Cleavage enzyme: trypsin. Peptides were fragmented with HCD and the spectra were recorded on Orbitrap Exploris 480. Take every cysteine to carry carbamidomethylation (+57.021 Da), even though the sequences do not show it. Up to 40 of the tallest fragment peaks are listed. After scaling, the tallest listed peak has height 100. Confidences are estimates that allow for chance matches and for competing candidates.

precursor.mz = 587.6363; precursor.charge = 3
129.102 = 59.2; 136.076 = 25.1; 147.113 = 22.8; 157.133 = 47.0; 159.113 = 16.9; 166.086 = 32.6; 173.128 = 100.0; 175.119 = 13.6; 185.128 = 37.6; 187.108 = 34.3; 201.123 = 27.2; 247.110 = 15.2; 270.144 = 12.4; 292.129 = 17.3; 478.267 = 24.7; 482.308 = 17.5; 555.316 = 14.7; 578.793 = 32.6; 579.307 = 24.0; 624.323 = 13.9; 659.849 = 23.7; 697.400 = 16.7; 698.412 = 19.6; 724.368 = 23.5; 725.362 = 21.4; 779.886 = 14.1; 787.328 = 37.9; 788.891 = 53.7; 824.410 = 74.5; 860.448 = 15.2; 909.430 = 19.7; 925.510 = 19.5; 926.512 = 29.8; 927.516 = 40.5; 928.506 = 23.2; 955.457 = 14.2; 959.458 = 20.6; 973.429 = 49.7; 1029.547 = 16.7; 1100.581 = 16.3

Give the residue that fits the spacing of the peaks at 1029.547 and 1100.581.
Gap of 71.034 observed, consistent with residue mass 71.037 for alanine (A).

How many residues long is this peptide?
Number of residues: 16.

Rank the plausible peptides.
  IAEEAFATGKQHPSFK	99%

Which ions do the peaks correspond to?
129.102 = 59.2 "y1-H2O"; 136.076 = 25.1 "n/a"; 147.113 = 22.8 "y1"; 157.133 = 47.0 "a2"; 159.113 = 16.9 "n/a"; 166.086 = 32.6 "n/a"; 173.128 = 100.0 "n/a"; 175.119 = 13.6 "n/a"; 185.128 = 37.6 "b2"; 187.108 = 34.3 "n/a"; 201.123 = 27.2 "n/a"; 247.110 = 15.2 "n/a"; 270.144 = 12.4 "n/a"; 292.129 = 17.3 "n/a"; 478.267 = 24.7 "y4"; 482.308 = 17.5 "n/a"; 555.316 = 14.7 "n/a"; 578.793 = 32.6 "n/a"; 579.307 = 24.0 "n/a"; 624.323 = 13.9 "n/a"; 659.849 = 23.7 "y12²⁺"; 697.400 = 16.7 "n/a"; 698.412 = 19.6 "n/a"; 724.368 = 23.5 "y13²⁺"; 725.362 = 21.4 "n/a"; 779.886 = 14.1 "y14-H2O²⁺"; 787.328 = 37.9 "n/a"; 788.891 = 53.7 "y14²⁺"; 824.410 = 74.5 "y15²⁺"; 860.448 = 15.2 "n/a"; 909.430 = 19.7 "n/a"; 925.510 = 19.5 "n/a"; 926.512 = 29.8 "n/a"; 927.516 = 40.5 "n/a"; 928.506 = 23.2 "y8"; 955.457 = 14.2 "n/a"; 959.458 = 20.6 "n/a"; 973.429 = 49.7 "n/a"; 1029.547 = 16.7 "y9"; 1100.581 = 16.3 "y10"

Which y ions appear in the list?
y1, y4, y8, y9, y10, y12, y13, y14 and y15.

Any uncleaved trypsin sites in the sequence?
Missed sites: 1, after K10.